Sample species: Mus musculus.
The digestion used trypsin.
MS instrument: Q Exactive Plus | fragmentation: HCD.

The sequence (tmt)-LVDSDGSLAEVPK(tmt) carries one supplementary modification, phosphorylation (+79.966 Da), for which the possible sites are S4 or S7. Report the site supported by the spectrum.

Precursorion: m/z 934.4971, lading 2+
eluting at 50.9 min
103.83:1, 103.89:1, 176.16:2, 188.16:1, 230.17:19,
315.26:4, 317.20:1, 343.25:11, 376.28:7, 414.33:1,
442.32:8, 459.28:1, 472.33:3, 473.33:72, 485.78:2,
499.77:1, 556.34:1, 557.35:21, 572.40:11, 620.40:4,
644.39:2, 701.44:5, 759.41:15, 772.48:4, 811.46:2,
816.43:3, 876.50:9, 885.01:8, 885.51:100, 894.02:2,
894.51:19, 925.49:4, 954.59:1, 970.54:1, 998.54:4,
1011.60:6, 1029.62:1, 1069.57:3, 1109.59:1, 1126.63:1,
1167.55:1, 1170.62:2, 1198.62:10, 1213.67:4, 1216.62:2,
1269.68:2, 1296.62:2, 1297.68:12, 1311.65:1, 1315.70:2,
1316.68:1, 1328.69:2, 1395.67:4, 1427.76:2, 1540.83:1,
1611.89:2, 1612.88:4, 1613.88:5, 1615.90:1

With the modification on S7 there is a fit to b4 at 644.39, b5 at 759.41 and b6 at 816.43; with it on S4 there is not. The position is S7, as in (tmt)-LVDSDGS(ph)LAEVPK(tmt).

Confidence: confident, 99%
Fragment ions: p-98^2 at 885.51; y2 at 473.33; b3 at 557.35; tag ion at 230.17; b5 at 759.41; b11-98 at 1297.68; b1 at 343.25; y3 at 572.40; b10-98 at 1198.62; b2 at 442.32; y1 at 376.28; y8-98 at 1011.60; y4 at 701.44; a1 at 315.26; y10-98 at 1213.67; b8-98 at 998.54; p-18^2 at 925.49; y5 at 772.48; b11 at 1395.67; b9-98 at 1069.57; b6 at 816.43; y11-98 at 1328.69; y12-98 at 1427.76; b4 at 644.39; b9 at 1167.55; y10 at 1311.65; a2 at 414.33; y7-98 at 954.59; y9-98 at 1126.63; y8 at 1109.59